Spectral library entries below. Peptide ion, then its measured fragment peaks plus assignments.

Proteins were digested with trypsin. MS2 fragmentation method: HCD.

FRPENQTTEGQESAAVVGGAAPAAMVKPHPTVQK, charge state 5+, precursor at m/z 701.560
  171.112 = 3% = internal AV
  186.087 = 7% = internal GQ
  199.107 = 3% = internal PT
  200.139 = 4%
  204.086 = 4%
  227.742 = 100%
  230.113 = 3% = internal QT
  240.134 = 7% = internal AAP
  257.124 = 3% = b4-NH3^2+
  274.139 = 6%
  275.171 = 3% = y2
  287.150 = 6% = b2-NH3
  304.176 = 5% = b2
  371.173 = 3% = internal PAAM
  386.689 = 4% = b6^2+
  415.202 = 3%
  437.214 = 6% = b7^2+
  468.598 = 9% = y13^3+
  469.727 = 3%
  478.732 = 6% = b8-H2O^2+
  543.252 = 6% = b9-H2O^2+
  552.761 = 4%
  553.969 = 5% = y17^3+
  572.338 = 8% = y5
  586.993 = 5% = y18^3+
  615.964 = 3%
  618.352 = 5% = y11^2+
  627.283 = 3% = b5-NH3
  645.301 = 3%
  662.101 = 3%
  662.352 = 5%
  677.324 = 3%
  698.153 = 4% = p-NH3^5+
  698.357 = 6% = p-NH3^5+ isotope
  709.317 = 6% = b12^2+
  737.913 = 3% = y14^2+
  738.408 = 4%
  741.052 = 3%
  741.382 = 7%
  772.369 = 6% = b6
  779.844 = 3% = b14-NH3^2+
  788.353 = 4% = b14^2+
  801.089 = 3% = y25^3+
  801.424 = 6% = y25^3+ isotope
  801.936 = 10% = y16^2+
  806.450 = 9% = y7
  814.865 = 3% = b15-H2O^2+
  815.864 = 3%
  823.868 = 10% = b15^2+
  830.451 = 36% = y17^2+
  870.981 = 3% = y18-H2O^2+
  873.403 = 10% = b16^2+
  879.986 = 15% = y18^2+
  922.940 = 3% = b17^2+
  929.523 = 3% = y19^2+
  930.023 = 4% = y19^2+ isotope
  935.547 = 3%
  951.919 = 5%
  974.465 = 3% = b8
  1051.506 = 3%
  1103.504 = 6% = b9
  1160.523 = 4% = b10
  1403.781 = 4% = y13
  1404.787 = 5% = y13 isotope
Confidence in the match: 0.99

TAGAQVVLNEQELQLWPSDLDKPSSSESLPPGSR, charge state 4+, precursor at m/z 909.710
  159.092 = 33% = imm. W
  173.092 = 3% = b2
  204.087 = 9%
  214.155 = 3% = internal LQ-CO
  227.732 = 22%
  227.748 = 50%
  230.114 = 6% = b3
  240.098 = 3%
  242.150 = 9% = internal LQ
  244.092 = 3% = internal NE
  244.129 = 3% = internal DK
  257.143 = 9% = y5^2+
  300.119 = 13% = internal PSD
  301.151 = 5% = b4
  385.208 = 4%
  411.200 = 3% = b5-H2O
  413.203 = 3% = internal PSDL
  416.225 = 6% = y4
  429.208 = 3% = b5
  453.247 = 3%
  496.250 = 8% = y5-NH3
  501.192 = 4% = internal NEQE
  510.267 = 5% = b6-H2O
  513.277 = 47% = y5
  528.229 = 11% = internal PSDLD
  528.277 = 12% = b6
  609.336 = 5% = b7-H2O
  614.278 = 3%
  619.306 = 9% = y18^3+
  620.811 = 7%
  626.362 = 5% = y6
  627.346 = 13% = b7
  656.326 = 5% = y13-NH3^2+
  664.843 = 4% = y13^2+
  677.356 = 5%
  681.334 = 5% = y19^3+
  681.668 = 8% = y19^3+ isotope
  713.399 = 8% = y7
  722.420 = 4% = b8-H2O
  740.431 = 5% = b8
  741.381 = 15%
  797.925 = 28%
  842.423 = 4%
  855.420 = 4%
  879.928 = 5% = y17^2+
  890.964 = 13%
  919.452 = 5% = y18-H2O^2+
  928.454 = 100% = y18^2+
  983.515 = 4% = b10
  1004.499 = 3%
  1016.498 = 4% = y10
  1021.494 = 33% = y19^2+
  1078.039 = 8% = y20^2+
  1103.534 = 3% = y11
  1111.579 = 3% = b11
  1142.071 = 5% = y21^2+
  1143.540 = 3%
  1200.585 = 39% = y12
  1240.613 = 8% = b12
  1328.677 = 7% = y13
  1343.633 = 6%
  1353.698 = 5% = b13
  1594.839 = 7% = b15
  1781.920 = 4%
Confidence in the match: 0.99

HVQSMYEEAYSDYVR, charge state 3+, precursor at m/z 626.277
  158.092 = 3% = y1-NH3
  159.092 = 2%
  175.119 = 17% = y1
  185.129 = 3%
  185.165 = 4%
  187.107 = 5%
  204.087 = 4%
  207.112 = 4%
  209.139 = 9% = a2
  216.097 = 2% = internal QS
  221.084 = 5%
  227.729 = 7%
  227.745 = 100%
  237.134 = 9% = b2
  241.081 = 4% = internal EE-H2O
  251.102 = 4% = internal YS
  257.161 = 3% = y2-NH3
  259.092 = 6% = internal EE
  279.098 = 3% = internal DY
  284.123 = 2%
  293.113 = 6% = internal YE
  347.182 = 7% = b3-H2O
  365.191 = 3% = b3
  366.130 = 6% = internal YSD
  373.667 = 3% = b6^2+
  401.690 = 6% = y6^2+
  434.214 = 7% = b4-H2O
  437.249 = 16% = y3
  438.189 = 6% = b7^2+
  452.225 = 8% = b4
  502.709 = 13% = b8^2+
  527.245 = 3%
  538.228 = 11% = b9^2+
  548.246 = 2%
  552.276 = 12% = y4
  565.254 = 9% = b5-H2O
  583.264 = 20% = b5
  594.592 = 3%
  599.517 = 3%
  599.768 = 3%
  600.015 = 3%
  619.761 = 3% = b10^2+
  620.267 = 3% = p-H2O^3+
  639.308 = 44% = y5
  639.374 = 3%
  684.286 = 3%
  718.332 = 3% = a6
  730.330 = 3%
  746.328 = 21% = b6
  752.423 = 3%
  764.387 = 3%
  782.699 = 3%
  802.371 = 40% = y6
  802.457 = 3%
  840.359 = 4%
  873.409 = 20% = y7
  875.368 = 17% = b7
  890.881 = 4%
  949.456 = 4%
  1002.452 = 11% = y8
  1004.410 = 17% = b8
  1048.552 = 6%
  1075.448 = 17% = b9
  1131.491 = 3% = y9
Confidence in the match: 0.99